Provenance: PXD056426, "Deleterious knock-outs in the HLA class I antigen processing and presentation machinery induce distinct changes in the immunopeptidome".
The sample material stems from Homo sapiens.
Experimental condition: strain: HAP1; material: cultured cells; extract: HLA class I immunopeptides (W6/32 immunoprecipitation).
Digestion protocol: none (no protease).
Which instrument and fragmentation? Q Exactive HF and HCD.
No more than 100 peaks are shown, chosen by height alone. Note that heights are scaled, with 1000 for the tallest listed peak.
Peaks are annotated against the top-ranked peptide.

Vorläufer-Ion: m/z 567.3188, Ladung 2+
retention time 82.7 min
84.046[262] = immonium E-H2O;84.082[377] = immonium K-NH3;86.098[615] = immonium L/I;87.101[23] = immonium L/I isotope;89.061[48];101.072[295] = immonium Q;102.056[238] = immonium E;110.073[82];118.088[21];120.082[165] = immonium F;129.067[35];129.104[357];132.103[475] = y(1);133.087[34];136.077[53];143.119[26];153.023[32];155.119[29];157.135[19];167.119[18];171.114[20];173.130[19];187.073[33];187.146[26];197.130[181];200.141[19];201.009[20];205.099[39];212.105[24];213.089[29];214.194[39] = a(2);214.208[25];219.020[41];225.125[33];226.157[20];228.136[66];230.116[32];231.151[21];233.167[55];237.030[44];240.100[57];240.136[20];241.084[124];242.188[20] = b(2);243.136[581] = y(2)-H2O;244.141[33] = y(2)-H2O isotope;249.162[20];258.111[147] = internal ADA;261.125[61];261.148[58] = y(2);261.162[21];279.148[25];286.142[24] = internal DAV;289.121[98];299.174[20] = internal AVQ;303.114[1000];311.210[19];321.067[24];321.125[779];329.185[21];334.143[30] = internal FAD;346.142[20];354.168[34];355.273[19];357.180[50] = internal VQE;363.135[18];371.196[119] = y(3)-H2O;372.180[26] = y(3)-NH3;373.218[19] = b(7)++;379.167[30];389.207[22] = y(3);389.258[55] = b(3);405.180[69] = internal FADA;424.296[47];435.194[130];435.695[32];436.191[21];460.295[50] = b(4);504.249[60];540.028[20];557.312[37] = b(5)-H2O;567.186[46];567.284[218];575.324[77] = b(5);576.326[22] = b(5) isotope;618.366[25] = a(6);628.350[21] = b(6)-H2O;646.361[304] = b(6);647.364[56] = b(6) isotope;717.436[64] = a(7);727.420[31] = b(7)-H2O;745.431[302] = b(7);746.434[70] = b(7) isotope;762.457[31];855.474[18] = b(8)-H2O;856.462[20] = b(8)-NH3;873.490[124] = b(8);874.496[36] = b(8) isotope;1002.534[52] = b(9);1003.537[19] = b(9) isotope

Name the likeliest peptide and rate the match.
1. KLFADAVQEL [near certain, 99%]

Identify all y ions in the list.
y1, y2 and y3.

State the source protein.
DNA replication licensing factor MCM7 (MCM7, P33993), residues 75 to 84.

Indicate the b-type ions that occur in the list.
b2, b3, b4, b5, b6, b7, b8 and b9.